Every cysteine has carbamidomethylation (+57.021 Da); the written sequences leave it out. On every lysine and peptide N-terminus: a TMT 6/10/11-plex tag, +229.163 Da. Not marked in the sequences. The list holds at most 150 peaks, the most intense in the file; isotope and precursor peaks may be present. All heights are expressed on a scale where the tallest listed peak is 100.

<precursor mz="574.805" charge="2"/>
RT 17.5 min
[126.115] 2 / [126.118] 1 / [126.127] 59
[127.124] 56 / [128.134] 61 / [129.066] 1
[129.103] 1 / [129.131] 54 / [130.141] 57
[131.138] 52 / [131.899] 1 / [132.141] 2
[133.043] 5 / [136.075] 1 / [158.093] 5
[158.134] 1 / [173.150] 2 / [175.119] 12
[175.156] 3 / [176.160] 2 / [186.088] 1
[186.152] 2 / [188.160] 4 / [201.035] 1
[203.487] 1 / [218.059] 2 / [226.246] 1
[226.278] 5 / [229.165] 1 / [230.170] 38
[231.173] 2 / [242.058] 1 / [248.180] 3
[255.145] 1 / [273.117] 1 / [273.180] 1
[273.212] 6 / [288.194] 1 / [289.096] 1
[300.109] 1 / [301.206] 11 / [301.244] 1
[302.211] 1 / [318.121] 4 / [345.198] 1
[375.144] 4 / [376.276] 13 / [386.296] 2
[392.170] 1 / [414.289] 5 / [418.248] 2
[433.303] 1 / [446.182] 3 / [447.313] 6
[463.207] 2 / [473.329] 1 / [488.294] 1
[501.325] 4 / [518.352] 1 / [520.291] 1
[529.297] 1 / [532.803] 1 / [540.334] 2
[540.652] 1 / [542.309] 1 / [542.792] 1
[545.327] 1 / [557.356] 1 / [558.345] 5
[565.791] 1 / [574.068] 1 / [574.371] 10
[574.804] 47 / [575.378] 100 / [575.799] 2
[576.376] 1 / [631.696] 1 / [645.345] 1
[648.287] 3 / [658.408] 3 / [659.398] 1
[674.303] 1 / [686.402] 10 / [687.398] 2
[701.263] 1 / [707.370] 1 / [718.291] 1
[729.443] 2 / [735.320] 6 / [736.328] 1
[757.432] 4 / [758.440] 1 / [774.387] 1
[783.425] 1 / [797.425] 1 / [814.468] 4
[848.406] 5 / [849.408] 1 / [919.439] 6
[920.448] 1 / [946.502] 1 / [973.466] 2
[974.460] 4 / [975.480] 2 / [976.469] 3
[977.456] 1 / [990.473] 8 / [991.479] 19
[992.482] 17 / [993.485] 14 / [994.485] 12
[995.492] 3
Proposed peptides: {"ALSGQAGCR": "99%"}
Modifications: only the fixed ones | Elemental formula: C43[13C]4H82N15[15N]O15S | Monoisotopic mass: 1147.5971 Da | Cleavages seen: 8 of 8 | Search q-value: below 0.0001 | Protein match: Leucine-rich repeat-containing protein 41 (LRRC41, Q15345) | Protein's organism: Homo sapiens | Precursor neutral mass: 1147.595 Da
Ions assigned:
126.12: tag reporter
126.12: tag reporter
126.13: tag reporter
127.12: tag reporter
128.13: tag reporter
129.13: tag reporter
130.14: tag reporter
131.14: tag reporter
132.14: tag reporter isotope
133.04: imm(C(cam))
158.09: y1-17
175.12: y1
230.17: intact tag
231.17: intact tag isotope
273.12: internal SGQ
273.21: a1
289.10: internal AGC
301.21: b1
302.21: b1 isotope
318.12: y2-17
375.14: y3-17
386.30: a2
392.17: y3
414.29: b2
446.18: y4-17
463.21: y4
473.33: a3
501.33: b3
540.33: b4-18
558.35: b4
574.80: p^2+
648.29: y6
658.41: a5
686.40: b5
718.29: y7-17
729.44: a6
735.32: y7
736.33: y7 isotope
757.43: b6
758.44: b6 isotope
797.43: b7-17
814.47: b7
848.41: y8
849.41: y8 isotope

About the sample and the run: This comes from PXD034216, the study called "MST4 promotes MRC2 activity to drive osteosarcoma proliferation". The origin of the sample is Homo sapiens. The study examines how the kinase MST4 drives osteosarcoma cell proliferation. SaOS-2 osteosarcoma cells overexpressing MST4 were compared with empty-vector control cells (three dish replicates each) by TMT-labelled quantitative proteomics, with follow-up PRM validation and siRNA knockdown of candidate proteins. Sample details: strain: SaOS-2; material: osteosarcoma cells; tmt mix: MST4 overexpression and empty vector control, three replicates each. The digest was prepared with trypsin. Spectra from Orbitrap Fusion, fragmentation method HCD.